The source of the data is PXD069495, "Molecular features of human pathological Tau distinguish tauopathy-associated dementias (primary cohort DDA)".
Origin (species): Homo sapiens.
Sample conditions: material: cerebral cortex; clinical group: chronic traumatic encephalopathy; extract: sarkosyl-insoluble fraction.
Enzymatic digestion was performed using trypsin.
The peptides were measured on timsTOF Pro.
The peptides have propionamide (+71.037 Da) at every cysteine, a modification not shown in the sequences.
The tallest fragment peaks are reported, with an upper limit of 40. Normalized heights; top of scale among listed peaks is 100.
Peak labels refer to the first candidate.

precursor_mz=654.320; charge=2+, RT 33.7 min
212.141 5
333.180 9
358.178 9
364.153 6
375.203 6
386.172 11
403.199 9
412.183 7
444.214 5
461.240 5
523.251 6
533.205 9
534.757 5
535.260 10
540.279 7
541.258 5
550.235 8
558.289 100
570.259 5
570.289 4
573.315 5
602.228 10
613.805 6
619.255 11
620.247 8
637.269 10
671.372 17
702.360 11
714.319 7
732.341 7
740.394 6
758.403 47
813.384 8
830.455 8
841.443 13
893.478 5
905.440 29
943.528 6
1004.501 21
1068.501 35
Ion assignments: y5 at 558.289, y7 at 758.403, y6 at 671.372, b5-H2O at 619.255, b5 at 637.269, b4-NH3 at 533.205, y3 at 333.180, b4 at 550.235, b5-NH3 at 620.247, int(PQGE) at 412.183, y5-H2O at 540.279, b6-H2O at 732.341, y7-H2O at 740.394, y4-NH3 at 444.214, y4 at 461.240, y5-NH3 at 541.258
Peptide: [Formyl]-QVYMSLPQGEK
Conf.: 85%
Other candidates: none close
Calculated mass: 1306.6227 Da
Intensity explained: 52%
From protein: Glutamine synthetase (GLUL, P15104)
Position in protein: 15-25